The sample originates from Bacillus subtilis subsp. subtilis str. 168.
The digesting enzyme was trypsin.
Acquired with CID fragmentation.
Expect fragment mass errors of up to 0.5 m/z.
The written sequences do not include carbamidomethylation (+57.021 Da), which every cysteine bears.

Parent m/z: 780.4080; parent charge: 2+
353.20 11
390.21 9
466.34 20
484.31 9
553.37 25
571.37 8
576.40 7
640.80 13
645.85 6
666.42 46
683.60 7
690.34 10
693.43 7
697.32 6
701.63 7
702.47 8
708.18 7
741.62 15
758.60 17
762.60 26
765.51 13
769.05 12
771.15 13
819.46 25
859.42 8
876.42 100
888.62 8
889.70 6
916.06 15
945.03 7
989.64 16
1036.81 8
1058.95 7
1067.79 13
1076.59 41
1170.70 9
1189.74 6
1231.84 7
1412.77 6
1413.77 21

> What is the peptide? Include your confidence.
[Carbamyl]-LITLSIGENDAGWK
P(correct): 0.85
Close rivals: none

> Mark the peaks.
353.20 (b3-18), 390.21 (y3), 466.34 (b4-18), 484.31 (b4), 553.37 (b5-18), 571.37 (b5), 576.40 (y5), 645.85 (y12(2+)), 666.42 (b6-18), 690.34 (y6), 693.43 (y13-18(2+)), 702.47 (y13(2+)), 741.62 (b7), 819.46 (y7), 859.42 (y8-17), 876.42 (y8), 989.64 (y9), 1076.59 (y10), 1170.70 (b11), 1189.74 (y11), 1413.77 (b13)